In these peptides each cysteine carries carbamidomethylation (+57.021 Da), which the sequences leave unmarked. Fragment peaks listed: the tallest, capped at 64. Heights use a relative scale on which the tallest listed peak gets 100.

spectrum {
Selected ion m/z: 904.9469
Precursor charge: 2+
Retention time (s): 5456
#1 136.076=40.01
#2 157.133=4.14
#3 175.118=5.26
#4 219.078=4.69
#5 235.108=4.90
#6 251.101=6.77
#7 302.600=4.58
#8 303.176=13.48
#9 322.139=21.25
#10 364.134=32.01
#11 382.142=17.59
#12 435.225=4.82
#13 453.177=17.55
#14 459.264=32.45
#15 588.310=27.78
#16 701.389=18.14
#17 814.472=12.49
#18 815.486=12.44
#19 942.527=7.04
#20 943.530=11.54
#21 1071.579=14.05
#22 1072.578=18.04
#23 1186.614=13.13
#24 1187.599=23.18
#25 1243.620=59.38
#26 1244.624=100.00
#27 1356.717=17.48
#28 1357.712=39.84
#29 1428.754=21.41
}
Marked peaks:
* 175.118 = y1 +R
* 303.176 = y2 +Q
* 459.264 = y4 +GV
* 588.310 = y5 +E
* 701.389 = y6 +L
* 814.472 = y7 +L
* 942.527 = y8 +Q
* 1071.579 = y9 +E
* 1243.620 = y11 +GD
* 1356.717 = y12 +L
* 219.078 = b2 +MS
* 382.142 = b3 +Y
* 453.177 = b4 +A
* 364.134 = b3-H2O
* 235.108 = int(YA)
* 251.101 = int(SY)
* 322.139 = int(SYA)
* 435.225 = int(SYAL)
* 136.076 = Imm-Y
* 1072.578 = y9 isotope
Possible peptides:
- MSYALGDEQLLEGVQR	firm, 99%
Explained intensity: 62%
Bonds covered: 12 of 15
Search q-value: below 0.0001
Precursor neutral mass: 1807.879 Da

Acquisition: The sample was taken from Microbacterium sp. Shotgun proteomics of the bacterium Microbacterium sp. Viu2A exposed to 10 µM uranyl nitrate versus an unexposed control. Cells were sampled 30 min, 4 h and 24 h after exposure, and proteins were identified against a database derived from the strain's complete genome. The sample: strain: Viu2A. Protein digestion was performed with trypsin. Measured on Q Exactive HF.